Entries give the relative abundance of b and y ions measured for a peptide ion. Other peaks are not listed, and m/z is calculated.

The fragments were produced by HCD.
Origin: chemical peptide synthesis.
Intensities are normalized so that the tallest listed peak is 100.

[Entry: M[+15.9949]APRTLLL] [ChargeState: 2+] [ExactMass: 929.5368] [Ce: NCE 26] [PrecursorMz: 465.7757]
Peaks
132.102 (35%) "y1"
219.080 (25%) "b2"
245.186 (25%) "y2"
287.144 (5%) "b5^2+"
343.686 (30%) "b6^2+"
356.739 (4%) "y6^2+"
400.228 (14%) "b7^2+"
472.234 (2%) "b4"
573.281 (8%) "b5"
615.419 (2%) "y5"
686.365 (90%) "b6"
712.472 (100%) "y6"
783.509 (7%) "y7"
799.449 (66%) "b7"

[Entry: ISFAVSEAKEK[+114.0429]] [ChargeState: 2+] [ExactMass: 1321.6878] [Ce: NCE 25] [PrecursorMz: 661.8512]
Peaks
201.123 (11%) "b2"
261.156 (6%) "y1"
348.192 (11%) "b3"
390.198 (3%) "y2"
419.229 (20%) "b4"
488.259 (5%) "y8^2+"
518.293 (23%) "y3"
561.793 (14%) "y9^2+"
589.330 (18%) "y4"
605.309 (11%) "y10^2+"
718.373 (15%) "y5"
805.405 (100%) "y6"
904.473 (40%) "y7"
975.511 (24%) "y8"
1062.547 (6%) "b10"
1122.579 (12%) "y9"
1209.611 (7%) "y10"

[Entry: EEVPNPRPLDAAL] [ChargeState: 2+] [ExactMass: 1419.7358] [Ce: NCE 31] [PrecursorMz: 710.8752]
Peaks
132.102 (8%) "y1"
203.139 (10%) "y2"
259.092 (100%) "b2"
358.161 (12%) "b3"
532.298 (29%) "y10^2+"
581.833 (5%) "y11^2+"
599.340 (3%) "y6"
822.410 (3%) "b7"
852.494 (28%) "y8"
966.537 (7%) "y9"
1032.547 (3%) "b9"
1063.589 (83%) "y10"
1147.574 (3%) "b10"
1162.658 (5%) "y11"
1218.611 (5%) "b11"
1289.648 (3%) "b12"

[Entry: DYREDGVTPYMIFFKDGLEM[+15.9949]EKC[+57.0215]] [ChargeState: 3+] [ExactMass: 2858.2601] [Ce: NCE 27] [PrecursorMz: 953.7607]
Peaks
179.048 (80%) "y1"
307.143 (40%) "y2"
598.765 (40%) "b10^2+"
664.285 (40%) "b11^2+"
679.268 (40%) "b5"
710.318 (40%) "y11^2+"
720.827 (40%) "b12^2+"
835.358 (40%) "b7"
936.406 (100%) "b8"
989.456 (20%) "b16^2+"
997.396 (60%) "y8"
1196.522 (40%) "b10"
1327.562 (40%) "b11"
1419.628 (40%) "y11"
1440.646 (20%) "b12"

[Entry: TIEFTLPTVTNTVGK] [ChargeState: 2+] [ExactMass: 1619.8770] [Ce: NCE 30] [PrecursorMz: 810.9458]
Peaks
147.113 (3%) "y1"
204.134 (7%) "y2"
215.139 (41%) "b2"
303.203 (1%) "y3"
344.182 (28%) "b3"
404.250 (4%) "y4"
458.759 (5%) "y9^2+"
491.250 (8%) "b4"
518.293 (6%) "y5"
592.298 (5%) "b5"
619.341 (14%) "y6"
705.382 (1%) "b6"
718.409 (3%) "y7"
802.435 (12%) "b7"
819.457 (4%) "y8"
916.510 (100%) "y9"
1029.594 (15%) "y10"
1130.642 (10%) "y11"
1277.710 (4%) "y12"
1406.753 (2%) "y13"

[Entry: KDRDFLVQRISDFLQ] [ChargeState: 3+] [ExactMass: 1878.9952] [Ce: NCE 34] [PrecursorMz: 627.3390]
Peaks
147.076 (11%) "y1"
244.129 (3%) "b2"
260.160 (2%) "y2"
388.208 (1%) "b6^2+"
400.230 (1%) "b3"
515.257 (3%) "b4"
579.823 (3%) "b9^2+"
737.394 (100%) "b12^2+"
775.410 (1%) "b6"
810.928 (70%) "b13^2+"
867.470 (38%) "b14^2+"

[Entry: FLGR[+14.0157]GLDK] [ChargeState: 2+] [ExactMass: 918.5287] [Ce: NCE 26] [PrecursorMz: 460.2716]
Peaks
147.113 (43%) "y1"
261.160 (17%) "b2"
262.140 (17%) "y2"
330.195 (9%) "y6^2+"
386.737 (34%) "y7^2+"
432.245 (8%) "y4"
488.298 (4%) "b4"
545.319 (1%) "b5"
602.362 (1%) "y5"
658.404 (27%) "b6"
659.383 (100%) "y6"
772.468 (25%) "y7"
773.430 (92%) "b7"

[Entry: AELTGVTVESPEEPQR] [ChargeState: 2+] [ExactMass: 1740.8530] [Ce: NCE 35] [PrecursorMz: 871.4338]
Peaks
175.119 (13%) "y1"
201.087 (52%) "b2"
303.178 (1%) "y2"
314.171 (18%) "b3"
400.230 (61%) "y3"
415.219 (10%) "b4"
472.240 (10%) "b5"
529.273 (23%) "y4"
571.309 (6%) "b6"
658.315 (2%) "y5"
672.356 (3%) "b7"
755.368 (43%) "y6"
842.400 (66%) "y7"
971.443 (63%) "y8"
1070.511 (38%) "y9"
1171.559 (100%) "y10"
1270.627 (14%) "y11"
1327.649 (35%) "y12"
1428.697 (15%) "y13"
1541.781 (2%) "y14"

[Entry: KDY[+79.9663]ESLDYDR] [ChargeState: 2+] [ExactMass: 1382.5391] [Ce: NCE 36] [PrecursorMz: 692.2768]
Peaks
175.119 (87%) "y1"
244.129 (13%) "b2"
290.146 (14%) "y2"
453.209 (100%) "y3"
487.159 (12%) "b3"
568.236 (33%) "y4"
616.201 (8%) "b4"
681.320 (21%) "y5"
703.233 (5%) "b5"
768.352 (54%) "y6"
816.318 (5%) "b6"
897.395 (24%) "y7"
931.344 (18%) "b7"
1094.408 (2%) "b8"
1140.425 (39%) "y8"
1209.435 (5%) "b9"
1255.451 (73%) "y9"